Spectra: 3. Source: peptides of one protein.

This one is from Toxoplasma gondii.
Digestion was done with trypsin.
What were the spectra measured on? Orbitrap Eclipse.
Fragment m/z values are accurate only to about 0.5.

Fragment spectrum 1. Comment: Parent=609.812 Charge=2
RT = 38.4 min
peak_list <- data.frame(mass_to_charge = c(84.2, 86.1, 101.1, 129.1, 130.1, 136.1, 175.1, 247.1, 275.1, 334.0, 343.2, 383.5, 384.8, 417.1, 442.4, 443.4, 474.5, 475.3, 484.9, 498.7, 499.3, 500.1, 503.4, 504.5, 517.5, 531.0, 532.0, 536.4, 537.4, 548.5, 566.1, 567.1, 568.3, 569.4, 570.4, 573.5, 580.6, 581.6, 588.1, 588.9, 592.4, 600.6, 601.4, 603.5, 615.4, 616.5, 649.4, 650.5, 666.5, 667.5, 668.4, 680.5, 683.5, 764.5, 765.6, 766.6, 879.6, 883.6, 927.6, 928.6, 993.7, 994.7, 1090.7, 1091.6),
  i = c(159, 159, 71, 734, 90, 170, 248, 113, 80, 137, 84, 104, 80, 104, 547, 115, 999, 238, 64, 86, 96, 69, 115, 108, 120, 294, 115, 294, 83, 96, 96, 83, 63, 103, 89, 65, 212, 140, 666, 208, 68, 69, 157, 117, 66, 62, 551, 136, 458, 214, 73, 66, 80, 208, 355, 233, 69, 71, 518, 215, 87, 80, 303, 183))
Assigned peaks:
- 175.1: y1
- 536.4: y4
- 649.4: y5
- 764.5: y6
- 927.6: y7
- 1090.7: y8
- 683.5: b5
- 275.1: b2-NH3
- 101.1: a1
- 86.1: L/I immonium
- 136.1: Y immonium
- 537.4: y4 isotope
- 650.5: y5 isotope
- 928.6: y7 isotope
- 1091.6: y8 isotope
Call: KYYDIPTYR [high]

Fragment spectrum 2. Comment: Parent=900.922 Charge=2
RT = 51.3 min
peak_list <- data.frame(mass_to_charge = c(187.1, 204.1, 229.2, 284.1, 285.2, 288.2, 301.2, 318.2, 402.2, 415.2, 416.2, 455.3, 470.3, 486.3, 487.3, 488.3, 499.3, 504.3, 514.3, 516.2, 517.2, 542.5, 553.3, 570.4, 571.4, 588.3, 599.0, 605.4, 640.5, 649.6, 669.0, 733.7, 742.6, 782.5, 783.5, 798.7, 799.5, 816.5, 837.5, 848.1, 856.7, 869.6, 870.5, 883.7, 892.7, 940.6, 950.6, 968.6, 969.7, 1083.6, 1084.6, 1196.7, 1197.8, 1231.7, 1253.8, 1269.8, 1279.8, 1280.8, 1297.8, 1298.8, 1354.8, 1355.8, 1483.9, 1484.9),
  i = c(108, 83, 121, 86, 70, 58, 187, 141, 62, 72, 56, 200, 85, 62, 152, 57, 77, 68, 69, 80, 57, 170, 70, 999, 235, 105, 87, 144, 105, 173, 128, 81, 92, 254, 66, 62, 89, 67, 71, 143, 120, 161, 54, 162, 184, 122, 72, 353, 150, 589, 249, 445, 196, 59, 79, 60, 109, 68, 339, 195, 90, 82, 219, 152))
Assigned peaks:
- 204.1: y2
- 318.2: y3
- 504.3: y5
- 605.4: y6
- 1231.7: y12
- 455.3: b4
- 570.4: b5
- 782.5: b7
- 869.6: b8
- 968.6: b9
- 1083.6: b10
- 1196.7: b11
- 599.0: b11²⁺
- 1297.8: b12
- 1354.8: b13
- 1483.9: b14
- 742.6: b14²⁺
- 799.5: b15²⁺
- 856.7: b16²⁺
- 187.1: y2-NH3
- 301.2: y3-NH3
- 486.3: y5-H2O
- 487.3: y5-NH3
- 588.3: y6-NH3
- 816.5: y8-NH3
- 553.3: b5-NH3
- 950.6: b9-H2O
- 1279.8: b12-H2O
- 940.6: a9
- 1269.8: a12
- 542.5: a5 or b10²⁺
- 649.6: b12²⁺ or b6-H2O
- 488.3: y5-NH3 isotope
- 571.4: b5 isotope
- 783.5: b7 isotope
- 870.5: b8 isotope
- 969.7: b9 isotope
- 1084.6: b10 isotope
- 1197.8: b11 isotope
- 1298.8: b12 isotope
- 1355.8: b13 isotope
- 1484.9: b14 isotope
Call: RQGIDPDSVDLTGENNA [high]

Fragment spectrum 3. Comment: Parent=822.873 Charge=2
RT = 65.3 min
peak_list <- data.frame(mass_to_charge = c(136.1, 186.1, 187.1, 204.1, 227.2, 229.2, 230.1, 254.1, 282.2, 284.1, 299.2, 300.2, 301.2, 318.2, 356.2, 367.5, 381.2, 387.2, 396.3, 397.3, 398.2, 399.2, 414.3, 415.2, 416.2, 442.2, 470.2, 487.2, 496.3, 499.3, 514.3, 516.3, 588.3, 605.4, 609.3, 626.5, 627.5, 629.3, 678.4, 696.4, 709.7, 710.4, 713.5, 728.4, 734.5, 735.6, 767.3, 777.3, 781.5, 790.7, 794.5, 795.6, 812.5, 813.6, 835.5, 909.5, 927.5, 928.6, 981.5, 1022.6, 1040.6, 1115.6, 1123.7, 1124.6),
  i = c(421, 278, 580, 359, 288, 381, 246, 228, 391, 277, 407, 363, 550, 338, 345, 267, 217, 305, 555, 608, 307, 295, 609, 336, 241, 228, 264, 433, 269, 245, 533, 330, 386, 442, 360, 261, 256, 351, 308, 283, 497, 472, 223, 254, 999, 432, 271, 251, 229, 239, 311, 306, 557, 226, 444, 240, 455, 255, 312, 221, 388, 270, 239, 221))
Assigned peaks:
- 204.1: y2
- 318.2: y3
- 605.4: y6
- 186.1: b2
- 299.2: b3
- 414.3: b4
- 626.5: b6
- 713.5: b7
- 812.5: b8
- 927.5: b9
- 1040.6: b10
- 282.2: b3-NH3
- 396.3: b4-H2O
- 397.3: b4-NH3
- 609.3: b6-NH3
- 696.4: b7-NH3
- 909.5: b9-H2O
- 1022.6: b10-H2O
- 1123.7: b11-H2O
- 813.6: b8 isotope
- 928.6: b9 isotope
Call: QGIDPDSVDLTGENNA [high]

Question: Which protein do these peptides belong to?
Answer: Transmembrane protein (TGME49_263630, A0A125YIA2).

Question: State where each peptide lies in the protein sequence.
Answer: KYYDIPTYR (94-102), RQGIDPDSVDLTGENNA (120-136), QGIDPDSVDLTGENNA (121-136).

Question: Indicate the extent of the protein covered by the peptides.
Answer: 26 of 136 residues (19%).